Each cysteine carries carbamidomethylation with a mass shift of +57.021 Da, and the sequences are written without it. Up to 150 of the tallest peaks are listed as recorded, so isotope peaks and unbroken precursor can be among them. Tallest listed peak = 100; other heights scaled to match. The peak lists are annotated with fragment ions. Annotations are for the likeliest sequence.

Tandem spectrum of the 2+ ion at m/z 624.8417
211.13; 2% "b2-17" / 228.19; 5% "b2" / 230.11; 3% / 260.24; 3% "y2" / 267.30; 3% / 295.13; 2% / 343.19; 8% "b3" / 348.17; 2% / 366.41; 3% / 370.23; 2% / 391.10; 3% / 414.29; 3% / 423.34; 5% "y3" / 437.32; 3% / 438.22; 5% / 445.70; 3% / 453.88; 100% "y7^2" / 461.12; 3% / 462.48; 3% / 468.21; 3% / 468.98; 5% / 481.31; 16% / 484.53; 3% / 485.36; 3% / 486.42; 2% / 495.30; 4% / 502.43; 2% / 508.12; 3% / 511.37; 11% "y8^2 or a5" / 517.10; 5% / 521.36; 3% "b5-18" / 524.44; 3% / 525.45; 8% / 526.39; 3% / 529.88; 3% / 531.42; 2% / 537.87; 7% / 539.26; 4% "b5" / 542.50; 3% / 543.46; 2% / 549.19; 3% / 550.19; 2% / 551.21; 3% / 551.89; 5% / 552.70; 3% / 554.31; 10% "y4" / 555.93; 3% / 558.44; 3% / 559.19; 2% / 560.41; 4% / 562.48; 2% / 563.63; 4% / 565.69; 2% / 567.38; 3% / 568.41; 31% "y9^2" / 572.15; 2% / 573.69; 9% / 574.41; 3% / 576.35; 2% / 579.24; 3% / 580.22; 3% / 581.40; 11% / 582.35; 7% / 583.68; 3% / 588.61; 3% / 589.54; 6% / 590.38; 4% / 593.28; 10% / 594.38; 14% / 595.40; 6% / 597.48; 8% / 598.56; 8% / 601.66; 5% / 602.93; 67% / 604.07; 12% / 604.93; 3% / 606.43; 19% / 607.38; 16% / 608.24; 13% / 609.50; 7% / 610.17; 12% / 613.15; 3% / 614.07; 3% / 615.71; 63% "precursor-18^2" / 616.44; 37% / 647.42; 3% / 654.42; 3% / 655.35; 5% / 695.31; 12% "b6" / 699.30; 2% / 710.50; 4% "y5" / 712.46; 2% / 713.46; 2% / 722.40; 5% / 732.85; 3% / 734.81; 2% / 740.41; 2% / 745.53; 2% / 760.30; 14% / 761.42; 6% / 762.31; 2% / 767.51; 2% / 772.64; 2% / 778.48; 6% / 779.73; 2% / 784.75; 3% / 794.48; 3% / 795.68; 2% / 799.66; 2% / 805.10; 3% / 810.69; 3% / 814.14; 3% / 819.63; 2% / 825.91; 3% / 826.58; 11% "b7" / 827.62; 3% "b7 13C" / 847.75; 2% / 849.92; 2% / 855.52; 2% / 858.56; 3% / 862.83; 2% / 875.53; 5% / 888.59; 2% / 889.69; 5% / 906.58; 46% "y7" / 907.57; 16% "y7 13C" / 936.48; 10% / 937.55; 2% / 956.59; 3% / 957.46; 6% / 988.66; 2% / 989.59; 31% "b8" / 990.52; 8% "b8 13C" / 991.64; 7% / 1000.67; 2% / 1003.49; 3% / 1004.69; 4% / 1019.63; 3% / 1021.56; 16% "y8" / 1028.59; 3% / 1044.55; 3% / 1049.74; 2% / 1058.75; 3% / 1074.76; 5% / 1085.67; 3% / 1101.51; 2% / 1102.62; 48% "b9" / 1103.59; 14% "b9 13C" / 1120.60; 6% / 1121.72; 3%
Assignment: INDPVRMYLK
Confidence: confident
Modifications: none
Chemical formula: C56H93N15O15S
Calculated monoisotopic mass: 1247.6696 Da
Precursor mass error: -0.6 ppm
Share of listed intensity explained: 41%
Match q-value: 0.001
Protein: RNA polymerase sigma factor SigA (sigA, P06224)
Residues the ladder does not order: P4-V5

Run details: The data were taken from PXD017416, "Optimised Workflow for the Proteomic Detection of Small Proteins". The specimen is from Bacillus subtilis subsp. subtilis str. 168. Recorded for this sample: strain: 168 trp+; material: cells; extract: Lys-C digest; method: LTQ Orbitrap Elite, CID. The fragmentation method was CID. Fragment tolerance: 0.5 m/z.